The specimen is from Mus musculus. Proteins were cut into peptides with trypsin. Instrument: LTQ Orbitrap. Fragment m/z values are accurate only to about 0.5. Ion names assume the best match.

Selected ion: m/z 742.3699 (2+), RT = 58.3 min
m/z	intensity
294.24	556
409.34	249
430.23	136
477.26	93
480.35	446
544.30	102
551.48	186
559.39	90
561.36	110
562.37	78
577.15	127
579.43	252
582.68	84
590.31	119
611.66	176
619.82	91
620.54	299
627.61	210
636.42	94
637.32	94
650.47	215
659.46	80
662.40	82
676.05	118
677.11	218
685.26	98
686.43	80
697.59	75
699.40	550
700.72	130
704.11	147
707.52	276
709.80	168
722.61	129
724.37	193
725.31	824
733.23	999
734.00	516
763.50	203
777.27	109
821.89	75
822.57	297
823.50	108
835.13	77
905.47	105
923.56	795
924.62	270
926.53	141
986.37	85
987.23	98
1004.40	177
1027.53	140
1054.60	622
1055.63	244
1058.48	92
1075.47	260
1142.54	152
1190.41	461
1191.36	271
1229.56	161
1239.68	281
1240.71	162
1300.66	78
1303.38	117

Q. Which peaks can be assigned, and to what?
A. 294.24 [y2 +LR[Label:13C(6)]]; 409.34 [y3 +D]; 480.35 [y4 +A]; 579.43 [y5 +V]; 707.52 [y6 +Q]; 822.57 [y7 +D]; 923.56 [y8 +T]; 1054.60 [y9 +M]; 1239.68 [y11 +GQ]; 620.54 [y11²⁺]; 677.11 [y12²⁺ +L]; 430.23 [b4]; 561.36 [b5 +M]; 662.40 [b6 +T]; 777.27 [b7 +D]; 905.47 [b8 +Q]; 1004.40 [b9 +V]; 1075.47 [b10 +A]; 544.30 [b5-NH3]; 1058.48 [b10-NH3]; 733.23 [p-H2O²⁺]; 823.50 [y7 M+1]; 924.62 [y8 M+1]; 1055.63 [y9 M+1]; 1240.71 [y11 M+1]

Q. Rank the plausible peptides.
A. MLGQMTDQVADLR[Label:13C(6)] [very high]